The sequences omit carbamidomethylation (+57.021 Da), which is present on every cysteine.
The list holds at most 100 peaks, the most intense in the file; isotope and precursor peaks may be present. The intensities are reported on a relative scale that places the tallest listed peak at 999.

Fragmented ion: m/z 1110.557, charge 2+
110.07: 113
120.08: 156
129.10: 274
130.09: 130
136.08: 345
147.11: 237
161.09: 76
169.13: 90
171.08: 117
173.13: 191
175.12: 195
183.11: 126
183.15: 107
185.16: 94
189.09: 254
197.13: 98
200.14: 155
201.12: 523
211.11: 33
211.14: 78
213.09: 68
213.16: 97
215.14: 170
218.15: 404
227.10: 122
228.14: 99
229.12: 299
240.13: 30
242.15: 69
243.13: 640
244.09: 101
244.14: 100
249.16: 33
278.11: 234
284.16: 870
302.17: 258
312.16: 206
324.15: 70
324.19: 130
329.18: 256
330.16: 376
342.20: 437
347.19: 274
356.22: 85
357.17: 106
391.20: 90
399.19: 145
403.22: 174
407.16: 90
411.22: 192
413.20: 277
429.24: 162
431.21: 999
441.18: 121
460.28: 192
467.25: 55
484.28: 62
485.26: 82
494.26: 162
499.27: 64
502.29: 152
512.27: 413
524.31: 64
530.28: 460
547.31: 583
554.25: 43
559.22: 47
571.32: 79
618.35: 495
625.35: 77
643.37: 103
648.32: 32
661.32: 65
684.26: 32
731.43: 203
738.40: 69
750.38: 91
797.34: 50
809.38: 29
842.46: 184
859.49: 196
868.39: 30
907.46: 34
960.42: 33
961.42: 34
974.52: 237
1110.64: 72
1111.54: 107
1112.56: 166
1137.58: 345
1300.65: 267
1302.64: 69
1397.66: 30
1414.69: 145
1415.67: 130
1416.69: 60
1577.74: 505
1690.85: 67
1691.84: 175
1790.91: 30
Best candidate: TSLEVIYNYYDQLASLEAK, almost certain, 99%
Chemical formula: C101H154N22O34
Bonds covered: 17 of 18
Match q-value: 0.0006
Precursor neutral mass: 2219.099 Da
Peaks accounted for: {"147.11": "y1", "218.15": "y2", "347.19": "y3", "460.28": "y4", "547.31": "y5", "618.35": "y6", "731.43": "y7", "859.49": "y8", "974.52": "y9", "1137.58": "y10", "1300.65": "y11", "1414.69": "y12", "1577.74": "y13", "1690.85": "y14", "189.09": "b2", "302.17": "b3", "431.21": "b4", "530.28": "b5", "643.37": "b6", "129.10": "y1-H2O", "130.09": "y1-NH3", "200.14": "y2-H2O", "201.12": "y2-NH3", "329.18": "y3-H2O", "330.16": "y3-NH3", "842.46": "y8-NH3", "1397.66": "y12-NH3", "171.08": "b2-H2O", "284.16": "b3-H2O", "413.20": "b4-H2O", "512.27": "b5-H2O", "625.35": "b6-H2O", "161.09": "a2", "403.22": "a4", "502.29": "a5", "185.16": "int. VI-CO", "211.11": "int. EV-H2O", "213.16": "int. VI", "215.14": "int. LE-CO", "229.12": "int. EV", "242.15": "int. QL", "243.13": "int. LE", "244.09": "int. DQ", "278.11": "int. YN", "324.19": "int. LEV-H2O", "342.20": "int. LEV", "357.17": "int. DQL", "391.20": "int. IYN", "407.16": "int. YDQ", "429.24": "int. SLEV", "441.18": "int. YNY", "136.08": "Imm-Y", "244.14": "int. LE M+1"}

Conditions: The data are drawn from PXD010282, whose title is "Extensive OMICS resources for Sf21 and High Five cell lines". Species in the dataset: Spodoptera frugiperda and Trichoplusia ni. The peptides come from proteins digested with trypsin. Multiply charged fragments may be listed at their singly charged m/z, since the data were charge-deconvoluted.